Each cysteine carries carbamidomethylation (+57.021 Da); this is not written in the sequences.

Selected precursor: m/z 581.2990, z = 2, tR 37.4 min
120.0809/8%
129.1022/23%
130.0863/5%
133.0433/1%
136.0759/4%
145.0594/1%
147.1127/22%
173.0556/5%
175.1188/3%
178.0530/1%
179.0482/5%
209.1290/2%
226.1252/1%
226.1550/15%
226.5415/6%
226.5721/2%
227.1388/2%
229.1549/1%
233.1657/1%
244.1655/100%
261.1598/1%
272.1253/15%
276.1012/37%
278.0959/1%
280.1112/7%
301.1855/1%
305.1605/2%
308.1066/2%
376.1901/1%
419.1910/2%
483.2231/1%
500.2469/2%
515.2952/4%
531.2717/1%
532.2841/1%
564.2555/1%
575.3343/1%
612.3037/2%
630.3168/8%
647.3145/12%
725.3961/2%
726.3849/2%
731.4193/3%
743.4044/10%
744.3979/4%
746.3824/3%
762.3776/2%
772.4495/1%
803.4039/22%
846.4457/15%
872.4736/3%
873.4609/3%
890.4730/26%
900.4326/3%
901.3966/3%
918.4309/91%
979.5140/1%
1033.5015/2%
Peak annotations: 147.1127 = y1, 244.1655 = y2, 515.2952 = y4, 630.3168 = y5, 743.4044 = y6, 890.4730 = y7, 173.0556 = b2, 272.1253 = b3, 419.1910 = b4, 803.4039 = b7, 918.4309 = b8, 129.1022 = y1-H2O, 130.0863 = y1-NH3, 226.1550 = y2-H2O, 227.1388 = y2-NH3, 612.3037 = y5-H2O, 725.3961 = y6-H2O, 726.3849 = y6-NH3, 901.3966 = b8-NH3, 145.0594 = a2, 233.1657 = internal-FL-CO, 261.1598 = internal-FL, 500.2469 = internal-LDRD, 532.2841 = internal-FLDR, 120.0809 = F immonium
Candidate: DGVFLDRDPK
Conf.: 99%
Mods: none; Chemical formula: C51H80N14O17; Theoretical neutral mass: 1160.5826 Da; Explained intensity: 73%; Bond coverage: 8 of 9; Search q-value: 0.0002; Source protein: Amidohydrolase (CBS1_09760, A0ABX5QU55); Taxon: Fervidobacterium changbaicum; Measured neutral mass: 1160.583 Da; Residues the ladder does not order: D1-G2

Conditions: Material from Fervidobacterium changbaicum was analysed. The proteins were cleaved with trypsin. Acquisition was done on Orbitrap Exploris 480.